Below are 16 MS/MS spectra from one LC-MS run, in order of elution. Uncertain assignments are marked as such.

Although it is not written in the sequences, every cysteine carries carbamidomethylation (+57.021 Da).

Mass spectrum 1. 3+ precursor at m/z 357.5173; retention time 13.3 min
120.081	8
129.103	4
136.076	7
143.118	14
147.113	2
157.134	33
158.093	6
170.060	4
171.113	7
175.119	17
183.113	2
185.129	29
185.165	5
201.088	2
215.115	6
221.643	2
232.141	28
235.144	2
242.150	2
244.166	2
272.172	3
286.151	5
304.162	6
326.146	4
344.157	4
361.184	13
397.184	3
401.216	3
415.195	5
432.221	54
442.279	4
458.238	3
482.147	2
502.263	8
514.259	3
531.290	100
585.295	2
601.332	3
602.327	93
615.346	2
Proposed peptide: YVGGEGHVPR
Reliability: tentative
Lower-ranked matches: none
Measured neutral mass: 1069.530 Da
What each peak is: immonium Y 136.08; y1-NH3 158.09; y1 175.12; a2 235.14; y2 272.17

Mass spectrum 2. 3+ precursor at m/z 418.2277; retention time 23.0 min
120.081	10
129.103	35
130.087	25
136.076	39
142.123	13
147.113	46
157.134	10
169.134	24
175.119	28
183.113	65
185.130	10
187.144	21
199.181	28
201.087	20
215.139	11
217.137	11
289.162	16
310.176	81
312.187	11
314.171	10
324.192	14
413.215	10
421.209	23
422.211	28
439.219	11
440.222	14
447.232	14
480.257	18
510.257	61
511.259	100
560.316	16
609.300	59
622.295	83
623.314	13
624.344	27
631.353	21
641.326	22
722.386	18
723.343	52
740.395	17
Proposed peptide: LGGGISHAIGTGGR
Reliability: good
Lower-ranked matches: none
Theoretical neutral mass: 1251.6684 Da
Share of listed intensity explained: 8%
Measured neutral mass: 1251.661 Da
What each peak is: y1 175.12; y3 289.16; y5 447.23; y6 560.32; y7 631.35

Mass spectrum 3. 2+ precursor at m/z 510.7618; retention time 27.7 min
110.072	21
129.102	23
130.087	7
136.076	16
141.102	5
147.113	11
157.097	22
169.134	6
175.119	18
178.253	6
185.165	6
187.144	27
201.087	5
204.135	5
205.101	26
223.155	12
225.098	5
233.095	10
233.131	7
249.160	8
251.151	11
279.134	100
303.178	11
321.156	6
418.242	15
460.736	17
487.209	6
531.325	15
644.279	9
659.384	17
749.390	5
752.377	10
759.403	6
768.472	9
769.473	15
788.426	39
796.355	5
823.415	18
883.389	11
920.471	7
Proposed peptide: TMEQLATAR
Reliability: firm
Lower-ranked matches: none
Theoretical neutral mass: 1019.5070 Da
Share of listed intensity explained: 24%
Measured neutral mass: 1019.509 Da
What each peak is: y1 175.12; a2 205.10; b2 233.10; y4 418.24; y5 531.33; y6 659.38; y7 788.43

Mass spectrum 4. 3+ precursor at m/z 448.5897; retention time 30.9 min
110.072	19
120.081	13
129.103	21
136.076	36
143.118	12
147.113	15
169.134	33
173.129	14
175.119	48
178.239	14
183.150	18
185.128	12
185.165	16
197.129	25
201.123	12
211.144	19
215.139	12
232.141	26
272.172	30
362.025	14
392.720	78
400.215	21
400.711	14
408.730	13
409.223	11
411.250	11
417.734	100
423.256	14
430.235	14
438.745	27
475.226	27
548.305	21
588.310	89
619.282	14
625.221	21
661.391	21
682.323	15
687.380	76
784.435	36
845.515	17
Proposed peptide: AGQEIAILHVHR
Reliability: good
Lower-ranked matches: none
Theoretical neutral mass: 1342.7470 Da
Share of listed intensity explained: 14%
Measured neutral mass: 1342.747 Da
What each peak is: immonium H 110.07; y1 175.12; y3 411.25; y7^2+ 423.26; y4 548.31; y5 661.39; y7 845.52
Likely interfering peptide: LPVIQDGR (2+), giving b2 211.14; y2 232.14; y4 475.23; y5 588.31; y6 687.38; y7 784.44

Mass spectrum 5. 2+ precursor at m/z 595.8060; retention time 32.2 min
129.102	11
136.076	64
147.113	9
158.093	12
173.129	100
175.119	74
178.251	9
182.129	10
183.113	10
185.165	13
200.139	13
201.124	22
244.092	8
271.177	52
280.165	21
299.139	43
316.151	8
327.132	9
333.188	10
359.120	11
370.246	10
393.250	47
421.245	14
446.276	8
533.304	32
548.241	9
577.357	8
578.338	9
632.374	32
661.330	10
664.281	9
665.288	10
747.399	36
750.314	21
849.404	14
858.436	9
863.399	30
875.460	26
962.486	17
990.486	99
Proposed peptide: TVDQDVSLASR
Reliability: firm
Lower-ranked matches: none
Theoretical neutral mass: 1189.5939 Da
Share of listed intensity explained: 51%
Measured neutral mass: 1189.597 Da
What each peak is: y1-NH3 158.09; a2 173.13; y1 175.12; b2-H2O 183.11; b2 201.12; internal DQ 244.09; b3 316.15; y3 333.19; internal DQD 359.12; y4 446.28; y5 533.30; y6 632.37; y7 747.40; y8 875.46; y9 990.49

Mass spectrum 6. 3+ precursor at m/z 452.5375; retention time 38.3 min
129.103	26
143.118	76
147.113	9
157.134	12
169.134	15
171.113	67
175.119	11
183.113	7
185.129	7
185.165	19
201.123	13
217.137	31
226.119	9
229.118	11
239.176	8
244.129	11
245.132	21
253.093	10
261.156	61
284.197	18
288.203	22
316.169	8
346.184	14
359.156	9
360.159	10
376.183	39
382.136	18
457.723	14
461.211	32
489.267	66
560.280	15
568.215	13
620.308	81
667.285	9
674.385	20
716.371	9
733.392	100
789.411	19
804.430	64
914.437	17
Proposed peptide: DHEWVEVDGNR
Reliability: good
Lower-ranked matches: none
Theoretical neutral mass: 1354.5902 Da
Share of listed intensity explained: 12%
Measured neutral mass: 1354.591 Da
What each peak is: y1 175.12; b2 253.09; y3 346.18; b3 382.14; y4 461.21; y5 560.28; b4 568.22; b5 667.29
Likely interfering peptide: VALMLDNK (2+), giving y1 147.11; b2 171.11; y2 261.16; b3 284.20; y3 376.18; y4 489.27; y5 620.31; y6 733.39; y7 804.43

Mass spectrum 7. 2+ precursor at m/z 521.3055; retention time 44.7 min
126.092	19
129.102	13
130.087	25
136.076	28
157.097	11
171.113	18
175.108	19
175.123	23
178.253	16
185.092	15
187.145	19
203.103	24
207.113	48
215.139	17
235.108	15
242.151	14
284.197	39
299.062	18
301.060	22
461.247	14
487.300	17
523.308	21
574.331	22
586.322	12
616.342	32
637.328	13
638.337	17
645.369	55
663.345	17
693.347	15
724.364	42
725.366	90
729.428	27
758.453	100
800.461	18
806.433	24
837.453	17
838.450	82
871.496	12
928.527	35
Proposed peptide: IGAALEAAVAR
Reliability: firm
Lower-ranked matches: none
Theoretical neutral mass: 1040.5978 Da
Share of listed intensity explained: 16%
Measured neutral mass: 1040.596 Da
What each peak is: b2 171.11; b3 242.15; y5 487.30; y6 616.34; y7 729.43; y8 800.46; y9 871.50; y10 928.53

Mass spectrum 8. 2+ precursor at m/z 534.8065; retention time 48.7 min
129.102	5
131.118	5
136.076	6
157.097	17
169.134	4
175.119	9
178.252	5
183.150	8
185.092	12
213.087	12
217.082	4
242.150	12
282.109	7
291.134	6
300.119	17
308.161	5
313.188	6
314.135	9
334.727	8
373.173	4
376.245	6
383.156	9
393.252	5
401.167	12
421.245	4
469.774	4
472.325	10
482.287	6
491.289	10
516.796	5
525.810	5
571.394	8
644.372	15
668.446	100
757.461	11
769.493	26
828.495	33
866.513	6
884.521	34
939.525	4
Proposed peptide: SPDTPVALIR
Reliability: firm
Lower-ranked matches: none
Theoretical neutral mass: 1067.5975 Da
Share of listed intensity explained: 69%
Measured neutral mass: 1067.598 Da
What each peak is: a2 157.10; y1 175.12; b2 185.09; internal PD 213.09; internal DT 217.08; b3-H2O 282.11; b3 300.12; internal PDT 314.14; y6^2+ 334.73; a4 373.17; y7-H2O^2+ 376.25; b4-H2O 383.16; b4 401.17; y4 472.33; y9-H2O^2+ 482.29; y9^2+ 491.29; y5 571.39; y6 668.45; y7 769.49; y8-H2O 866.51; y8 884.52
Likely interfering peptide: LQALGAEVIR (2+), giving b2 242.15; b3 313.19; y6 644.37; y7 757.46; y8 828.50

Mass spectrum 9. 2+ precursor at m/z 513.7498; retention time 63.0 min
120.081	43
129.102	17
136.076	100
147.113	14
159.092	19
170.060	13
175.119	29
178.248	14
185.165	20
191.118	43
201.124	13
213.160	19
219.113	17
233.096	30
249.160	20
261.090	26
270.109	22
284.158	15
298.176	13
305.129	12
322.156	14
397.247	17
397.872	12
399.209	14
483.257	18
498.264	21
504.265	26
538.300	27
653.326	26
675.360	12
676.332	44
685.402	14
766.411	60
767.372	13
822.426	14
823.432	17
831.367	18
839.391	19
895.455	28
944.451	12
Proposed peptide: MELDLSYR
Reliability: firm
Lower-ranked matches: none
Theoretical neutral mass: 1025.4852 Da
Share of listed intensity explained: 35%
Measured neutral mass: 1025.485 Da
What each peak is: immonium Y 136.08; y1 175.12; a2 233.10; b2 261.09; y4 538.30; y5 653.33; y6 766.41; y7 895.46

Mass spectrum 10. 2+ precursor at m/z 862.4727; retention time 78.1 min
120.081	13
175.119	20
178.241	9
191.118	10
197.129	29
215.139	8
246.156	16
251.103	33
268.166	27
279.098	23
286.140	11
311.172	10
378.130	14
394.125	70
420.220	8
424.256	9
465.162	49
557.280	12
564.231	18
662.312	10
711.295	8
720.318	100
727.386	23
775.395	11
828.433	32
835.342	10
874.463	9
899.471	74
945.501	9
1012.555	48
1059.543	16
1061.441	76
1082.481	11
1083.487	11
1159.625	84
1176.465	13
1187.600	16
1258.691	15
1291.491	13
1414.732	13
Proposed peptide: IPVNLQNAVIATEDAR
Reliability: good
Lower-ranked matches: none
Theoretical neutral mass: 1722.9264 Da
Share of listed intensity explained: 13%
Measured neutral mass: 1722.931 Da
What each peak is: y1 175.12; y2 246.16; b4 424.26; y6 662.31; y7 775.40; y8 874.46; y9 945.50; y10 1059.54; y11 1187.60; y13 1414.73
Likely interfering peptide: DYDAVFIATGLHASSR (2+), giving b2 279.10; b3 394.13; y4 420.22; b4 465.16; y5 557.28; b5 564.23; b6 711.30; y7 727.39; y8 828.43; y9 899.47; y10 1012.56; y11 1159.63; y12 1258.69

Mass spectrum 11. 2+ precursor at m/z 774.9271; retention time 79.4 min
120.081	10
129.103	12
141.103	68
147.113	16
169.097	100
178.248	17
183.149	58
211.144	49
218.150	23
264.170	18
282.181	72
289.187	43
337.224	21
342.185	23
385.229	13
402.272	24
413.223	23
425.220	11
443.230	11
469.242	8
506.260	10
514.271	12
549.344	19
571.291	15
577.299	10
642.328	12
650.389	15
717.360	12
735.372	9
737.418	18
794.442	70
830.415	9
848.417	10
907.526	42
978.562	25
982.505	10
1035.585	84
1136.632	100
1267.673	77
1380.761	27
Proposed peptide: APIMTGALGSTFIAAK
Reliability: firm
Lower-ranked matches: none
Theoretical neutral mass: 1547.8382 Da
Share of listed intensity explained: 90%
Measured neutral mass: 1547.840 Da
What each peak is: immonium F 120.08; y1-H2O 129.10; a2 141.10; y1 147.11; b2 169.10; internal PI-CO 183.15; internal PI 211.14; y2 218.15; b3-H2O 264.17; b3 282.18; y3 289.19; internal PIM 342.19; a4 385.23; y4 402.27; b4 413.22; internal PIMT 443.23; b5 514.27; y5 549.34; b6 571.29; b7 642.33; y6 650.39; y7 737.42; y8 794.44; y9 907.53; y10 978.56; b11-H2O 982.51; y11 1035.59; y12 1136.63; y13 1267.67; y14 1380.76

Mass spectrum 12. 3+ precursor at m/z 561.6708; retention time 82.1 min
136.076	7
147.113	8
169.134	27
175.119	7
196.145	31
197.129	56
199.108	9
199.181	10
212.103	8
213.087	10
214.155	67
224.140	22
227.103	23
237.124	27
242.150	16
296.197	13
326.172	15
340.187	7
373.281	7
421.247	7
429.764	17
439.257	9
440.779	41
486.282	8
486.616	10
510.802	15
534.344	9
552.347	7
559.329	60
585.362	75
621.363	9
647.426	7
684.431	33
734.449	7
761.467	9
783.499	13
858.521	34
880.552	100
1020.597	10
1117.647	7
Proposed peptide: LLPELPPGLQHVTLR
Reliability: tentative
Lower-ranked matches: none
Measured neutral mass: 1681.991 Da
What each peak is: y1 175.12; a2 199.18; y13^3+ 486.28; y13^3+ isotope 486.62; y9^2+ 510.80; y10^2+ 559.33; y9 1020.60; y10 1117.65
Likely interfering peptide: QLPVVPDILK (2+), giving y1 147.11; b2 242.15; y3 373.28; y5 585.36; y6 684.43; y7 783.50; y8 880.55

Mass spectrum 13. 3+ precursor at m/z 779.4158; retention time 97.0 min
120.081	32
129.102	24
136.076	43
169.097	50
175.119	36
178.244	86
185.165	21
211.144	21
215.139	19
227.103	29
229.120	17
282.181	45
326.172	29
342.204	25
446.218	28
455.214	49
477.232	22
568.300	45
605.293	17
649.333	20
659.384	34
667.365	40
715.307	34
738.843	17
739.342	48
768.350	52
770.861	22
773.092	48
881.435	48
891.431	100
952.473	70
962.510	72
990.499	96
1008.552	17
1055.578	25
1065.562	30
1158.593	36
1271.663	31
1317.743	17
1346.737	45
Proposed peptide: RTYVEGQGVPALIAIYQDASGK
Reliability: good
Lower-ranked matches: none
Theoretical neutral mass: 2335.2172 Da
Share of listed intensity explained: 55%
Measured neutral mass: 2335.226 Da
What each peak is: y1-H2O 129.10; immonium Y 136.08; internal PA 169.10; internal VE 229.12; internal PAL 282.18; b8^2+ 446.22; y5 477.23; y6 605.29; b5 649.33; y7 768.35; y8 881.44; b8 891.43; y9 952.47; a9 962.51; b9 990.50; y10 1065.56; b11 1158.59; b12 1271.66; y13 1346.74

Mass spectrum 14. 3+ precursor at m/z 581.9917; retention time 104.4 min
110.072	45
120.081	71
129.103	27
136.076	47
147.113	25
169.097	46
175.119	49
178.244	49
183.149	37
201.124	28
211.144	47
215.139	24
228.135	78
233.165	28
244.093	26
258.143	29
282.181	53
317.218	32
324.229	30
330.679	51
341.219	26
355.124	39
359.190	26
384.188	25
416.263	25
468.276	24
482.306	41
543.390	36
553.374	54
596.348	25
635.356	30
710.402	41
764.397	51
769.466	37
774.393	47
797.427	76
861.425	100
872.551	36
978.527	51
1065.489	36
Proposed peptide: TGVLPQAVTLEEFALR
Reliability: good
Lower-ranked matches: none
Theoretical neutral mass: 1742.9567 Da
Share of listed intensity explained: 20%
Measured neutral mass: 1742.953 Da
What each peak is: immonium F 120.08; y1 175.12; b3 258.14; b5 468.28; b6 596.35; y5 635.36; y6 764.40; y8 978.53
Likely interfering peptide: LNLPAIFISGGPM(ox)LAGR (3+), giving b2 228.14; b3 341.22; y4 416.26; b7 769.47; y8 774.39; y9 861.43

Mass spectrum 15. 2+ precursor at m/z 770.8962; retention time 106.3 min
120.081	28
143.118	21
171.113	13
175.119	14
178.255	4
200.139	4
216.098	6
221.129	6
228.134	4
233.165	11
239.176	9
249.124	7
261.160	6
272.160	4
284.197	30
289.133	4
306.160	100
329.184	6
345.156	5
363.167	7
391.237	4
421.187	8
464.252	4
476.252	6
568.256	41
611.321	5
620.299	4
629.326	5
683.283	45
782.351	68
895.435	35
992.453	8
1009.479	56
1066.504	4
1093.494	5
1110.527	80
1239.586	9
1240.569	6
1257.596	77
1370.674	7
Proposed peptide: GLIFTNLVDFDMR
Reliability: firm
Lower-ranked matches: none
Theoretical neutral mass: 1539.7755 Da
Share of listed intensity explained: 96%
Measured neutral mass: 1539.778 Da
What each peak is: immonium F 120.08; a2 143.12; b2 171.11; y1 175.12; internal NL-CO 200.14; internal TN 216.10; internal FT-CO 221.13; internal NL 228.13; internal IF-CO 233.17; internal FT 249.12; internal IF 261.16; b3 284.20; y2-NH3 289.13; y2 306.16; internal TNL 329.18; internal FTN-H2O 345.16; internal FTN 363.17; y3 421.19; internal IFTN 476.25; y4 568.26; y10-H2O^2+ 620.30; b6-NH3 629.33; y5 683.28; y6 782.35; y7 895.44; y8-NH3 992.45; y8 1009.48; y9-NH3 1093.49; y9 1110.53; y10-H2O 1239.59; y10-NH3 1240.57; y10 1257.60; y11 1370.67

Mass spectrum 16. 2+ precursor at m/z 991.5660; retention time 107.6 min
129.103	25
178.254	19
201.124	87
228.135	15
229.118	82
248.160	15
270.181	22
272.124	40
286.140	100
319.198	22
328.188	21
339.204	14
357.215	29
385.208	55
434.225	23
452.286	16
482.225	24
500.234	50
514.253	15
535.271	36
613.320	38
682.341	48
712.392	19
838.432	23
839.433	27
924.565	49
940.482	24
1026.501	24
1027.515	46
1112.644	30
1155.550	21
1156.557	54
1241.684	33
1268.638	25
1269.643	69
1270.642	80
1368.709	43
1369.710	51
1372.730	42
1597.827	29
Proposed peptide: IGVLNLMESTPAAVAAVLGR
Reliability: good
Lower-ranked matches: none
Theoretical neutral mass: 1981.1030 Da
Share of listed intensity explained: 13%
Measured neutral mass: 1981.117 Da
What each peak is: b3 270.18; y10 924.57; b9-NH3 940.48; y12 1112.64; y13 1241.68; y14 1372.73
Likely interfering peptide: DLGVDIVIESTGVFTDATK (2+), giving b2 229.12; y2 248.16; b3 286.14; y3 319.20; b4 385.21; y4 434.23; b5 500.23; y5 535.27; b6 613.32; y6 682.34; b7 712.39; y8 838.43; y11 1155.55; y12 1268.64

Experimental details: The sample under study is from Moorella thermoacetica ATCC 39073. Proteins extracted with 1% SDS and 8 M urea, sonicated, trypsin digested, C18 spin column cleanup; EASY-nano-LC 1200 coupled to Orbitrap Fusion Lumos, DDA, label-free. Recorded for this sample: strain: ATCC 39073. Digest: trypsin. Precursors were fragmented using HCD; instrument: Orbitrap Fusion Lumos.